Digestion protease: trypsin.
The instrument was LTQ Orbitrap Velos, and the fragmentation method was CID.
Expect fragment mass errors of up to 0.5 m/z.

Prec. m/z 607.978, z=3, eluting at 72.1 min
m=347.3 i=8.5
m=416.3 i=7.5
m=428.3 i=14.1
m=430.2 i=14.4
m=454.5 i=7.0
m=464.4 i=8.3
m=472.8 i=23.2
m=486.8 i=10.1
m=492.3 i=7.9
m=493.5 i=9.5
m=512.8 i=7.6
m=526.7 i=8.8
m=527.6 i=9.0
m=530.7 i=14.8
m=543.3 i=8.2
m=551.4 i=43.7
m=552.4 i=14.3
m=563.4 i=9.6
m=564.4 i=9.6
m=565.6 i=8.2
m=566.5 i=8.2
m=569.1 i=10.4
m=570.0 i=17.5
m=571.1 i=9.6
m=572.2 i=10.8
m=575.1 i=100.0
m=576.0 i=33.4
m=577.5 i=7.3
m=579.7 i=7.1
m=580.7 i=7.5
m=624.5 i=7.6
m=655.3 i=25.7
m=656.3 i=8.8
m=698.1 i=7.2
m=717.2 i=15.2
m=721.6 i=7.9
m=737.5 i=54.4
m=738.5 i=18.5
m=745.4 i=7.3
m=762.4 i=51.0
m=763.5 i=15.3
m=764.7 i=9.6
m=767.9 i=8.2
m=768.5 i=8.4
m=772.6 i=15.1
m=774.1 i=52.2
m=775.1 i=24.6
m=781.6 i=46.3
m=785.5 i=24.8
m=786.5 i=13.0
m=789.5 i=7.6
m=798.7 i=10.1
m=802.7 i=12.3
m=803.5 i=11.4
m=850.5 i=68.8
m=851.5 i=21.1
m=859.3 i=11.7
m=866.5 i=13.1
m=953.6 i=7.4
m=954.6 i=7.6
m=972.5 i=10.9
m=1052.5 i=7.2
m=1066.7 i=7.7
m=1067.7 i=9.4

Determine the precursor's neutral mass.
With 1.00728 as the proton mass, (m/z − 1.00728) × 3 = 1820.912 Da.

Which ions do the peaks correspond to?
b7^2+ = 430.2, y4 = 454.5, b8^2+ = 486.8, y9^2+ = 530.7, b9^2+ = 543.3, y5 = 551.4, y5 isotope = 552.4, y12^2+ = 717.2, y6 = 737.5, y6 isotope = 738.5, b6 = 762.4, b6 isotope = 763.5, y13^2+ = 781.6, y7 = 850.5, y7 isotope = 851.5, b7 = 859.3, b8-18 = 954.6, b8 = 972.5

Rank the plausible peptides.
M[+15.9949]IEEENPIIWPHVAK, confident